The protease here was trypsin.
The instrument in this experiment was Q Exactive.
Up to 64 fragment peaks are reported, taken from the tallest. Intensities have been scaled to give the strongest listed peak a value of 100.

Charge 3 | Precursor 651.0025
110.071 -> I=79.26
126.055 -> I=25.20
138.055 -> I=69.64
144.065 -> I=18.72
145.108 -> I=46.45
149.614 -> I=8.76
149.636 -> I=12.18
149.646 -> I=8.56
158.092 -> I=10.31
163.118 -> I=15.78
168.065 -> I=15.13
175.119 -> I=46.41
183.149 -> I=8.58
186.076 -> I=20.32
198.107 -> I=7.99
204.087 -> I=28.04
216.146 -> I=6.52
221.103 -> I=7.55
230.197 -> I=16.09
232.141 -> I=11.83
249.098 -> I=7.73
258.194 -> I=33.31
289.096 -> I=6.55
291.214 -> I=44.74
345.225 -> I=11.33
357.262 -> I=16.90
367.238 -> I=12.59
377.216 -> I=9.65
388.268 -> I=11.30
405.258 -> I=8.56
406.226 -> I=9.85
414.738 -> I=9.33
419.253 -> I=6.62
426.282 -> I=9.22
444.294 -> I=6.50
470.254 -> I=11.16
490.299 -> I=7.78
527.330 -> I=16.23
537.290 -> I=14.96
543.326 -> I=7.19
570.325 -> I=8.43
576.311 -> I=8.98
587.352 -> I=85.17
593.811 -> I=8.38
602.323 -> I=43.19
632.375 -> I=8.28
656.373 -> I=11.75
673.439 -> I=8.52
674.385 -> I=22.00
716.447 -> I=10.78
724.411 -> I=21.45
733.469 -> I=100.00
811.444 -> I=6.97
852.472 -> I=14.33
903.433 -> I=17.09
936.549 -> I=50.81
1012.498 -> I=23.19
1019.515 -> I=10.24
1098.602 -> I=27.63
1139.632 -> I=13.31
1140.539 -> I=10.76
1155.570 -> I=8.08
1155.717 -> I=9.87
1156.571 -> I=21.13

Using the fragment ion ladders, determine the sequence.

The precursor, m/z 651.0025 with charge state 3+, has neutral mass 1949.986 Da.

The y series goes from the C-terminus, and its starting value is water plus a proton (19.018):
y1 175.119: +156.101 = R
y3 377.216: +202.097 = a gap (could be A + M, or T + T, in either order)
y4 490.299: +113.083 = L/I
y5 587.352: +97.053 = P
y6 724.411: +137.059 = H
y7 852.472: +128.061 = Q
y8 1012.498: +160.026 = C(+57.02)
The last y ion falls 938.49 short of MH+, which corresponds to an unread stretch

b ladder as read from the N-terminus, with a proton (1.007) as the base:
b1 258.194: +257.187 = L/I with the terminal +144.10
b2 357.262: +99.068 = V
b3 444.294: +87.032 = S
b5 674.385: +230.091 = a gap (could be E + T, or M + V, in either order)
b6 811.444: +137.059 = H

Joining the ladders at b 811.444 and y 1012.498: 128.06 = Q

That gives [iTRAQ4plex]-LVS<230.091>HQC[Carbamidomethyl]QHPL<202.097>R; these steps do not settle the rest. I and L are not distinguished.

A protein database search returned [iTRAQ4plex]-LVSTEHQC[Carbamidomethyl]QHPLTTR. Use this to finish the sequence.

TE accounts for the 230.091 gap (calc. 230.090).
TT accounts for the 202.097 gap (calc. 202.095).
Peptide mass: 1949.986 Da (calculated).

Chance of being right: 0.99
Identified fragments: {"imm H": 110.071, "tag ion": 145.108, "y1-NH3": 158.092, "y1": 175.119, "a1": 230.197, "b1": 258.194, "b2": 357.262, "y3": 377.216, "b6++": 406.226, "b3-H2O": 426.282, "b3": 444.294, "b7++": 470.254, "y4": 490.299, "b4-H2O": 527.330, "y5-NH3": 570.325, "y5": 587.352, "b5-H2O": 656.373, "b5": 674.385, "y6": 724.411, "b6": 811.444, "y7": 852.472, "y8": 1012.498}